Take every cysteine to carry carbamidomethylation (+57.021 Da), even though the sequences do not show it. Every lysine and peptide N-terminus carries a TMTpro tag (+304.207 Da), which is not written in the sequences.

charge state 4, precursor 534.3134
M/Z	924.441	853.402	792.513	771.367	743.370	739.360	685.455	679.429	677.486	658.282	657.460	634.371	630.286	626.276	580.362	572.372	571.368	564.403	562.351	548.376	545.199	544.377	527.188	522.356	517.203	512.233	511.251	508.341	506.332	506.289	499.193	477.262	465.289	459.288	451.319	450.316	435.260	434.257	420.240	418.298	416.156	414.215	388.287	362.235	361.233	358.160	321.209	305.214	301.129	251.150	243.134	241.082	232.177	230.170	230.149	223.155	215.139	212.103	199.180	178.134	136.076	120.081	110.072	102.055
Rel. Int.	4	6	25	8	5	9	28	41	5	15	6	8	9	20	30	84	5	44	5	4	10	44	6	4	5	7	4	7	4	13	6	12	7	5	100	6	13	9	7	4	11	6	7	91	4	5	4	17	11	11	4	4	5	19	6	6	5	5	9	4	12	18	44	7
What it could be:
#1 GPILLEDYHLVEK, probability 99%
Elemental formula: C87[13C]14H162N18[15N]4O27 | Monoisotopic mass: 2133.2331 Da | Matched intensity: 65% | Cleavages seen: 9 of 12 | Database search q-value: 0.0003 | Precursor neutral mass: 2133.224 Da
Peaks accounted for:
y1 +K: 451.319
y2 +E: 580.362
y3 +V: 679.429
y4 +L: 792.513
y5++ +H: 465.289
b1 +G: 362.235
b2 +P: 459.288
b3 +I: 572.372
b4 +L: 685.455
y2-H2O: 562.351
a3: 544.377
a4: 657.460
LE-CO internal: 215.139
HL-CO internal: 223.155
LE internal: 243.134
HL internal: 251.150
YH internal: 301.129
LED internal: 358.160
YHL internal: 414.215
DYH internal: 416.156
EDYH internal: 545.199
imm E: 102.055
imm H: 110.072
imm Y: 136.076
tag ion: 305.214

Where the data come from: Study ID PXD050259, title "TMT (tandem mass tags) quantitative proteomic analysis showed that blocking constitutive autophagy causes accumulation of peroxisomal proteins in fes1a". The sample comes from Arabidopsis thaliana. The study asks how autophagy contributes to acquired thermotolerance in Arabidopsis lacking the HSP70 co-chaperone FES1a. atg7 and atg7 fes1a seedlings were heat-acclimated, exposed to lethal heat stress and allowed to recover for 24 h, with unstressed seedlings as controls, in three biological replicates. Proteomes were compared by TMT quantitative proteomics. Proteins were proteolysed with trypsin. For these measurements the instrument was Q Exactive HF and fragmentation was done by HCD.